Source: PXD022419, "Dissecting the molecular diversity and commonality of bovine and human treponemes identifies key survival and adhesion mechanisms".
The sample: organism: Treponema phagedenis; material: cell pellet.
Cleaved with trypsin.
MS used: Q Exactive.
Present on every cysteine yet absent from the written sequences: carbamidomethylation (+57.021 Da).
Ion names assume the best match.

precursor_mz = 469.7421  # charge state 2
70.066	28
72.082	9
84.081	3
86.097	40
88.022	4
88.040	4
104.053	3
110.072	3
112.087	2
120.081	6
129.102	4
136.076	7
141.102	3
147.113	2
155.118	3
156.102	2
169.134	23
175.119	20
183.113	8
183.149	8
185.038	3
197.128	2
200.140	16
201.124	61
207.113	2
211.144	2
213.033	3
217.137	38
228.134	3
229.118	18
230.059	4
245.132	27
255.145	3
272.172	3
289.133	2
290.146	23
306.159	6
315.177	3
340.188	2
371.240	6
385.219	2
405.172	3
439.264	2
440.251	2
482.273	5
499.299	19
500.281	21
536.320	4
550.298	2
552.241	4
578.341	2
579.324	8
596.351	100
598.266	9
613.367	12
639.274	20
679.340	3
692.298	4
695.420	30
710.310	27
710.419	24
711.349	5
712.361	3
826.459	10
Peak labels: y1 175.12, y2 306.16, y4 598.27, y5 711.35, b2 228.13, y2-NH3 289.13, a2 200.14, L/I immonium 86.10, M immonium 104.05, R-NH3 immonium 112.09, Y immonium 136.08
Rank 1: NIIYEMR (fairly confident)
Explained intensity: 16%
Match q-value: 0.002
Observed mass: 937.470 Da
Residues whose order the peaks leave open: N1-I2, Y4-E5
Probable co-eluting peptide: DLASFDDR, 2+, precursor 469.71. Ions: b2 229.12, y2 290.15, y3 405.17, y4 552.24, y5 639.27, y6 710.31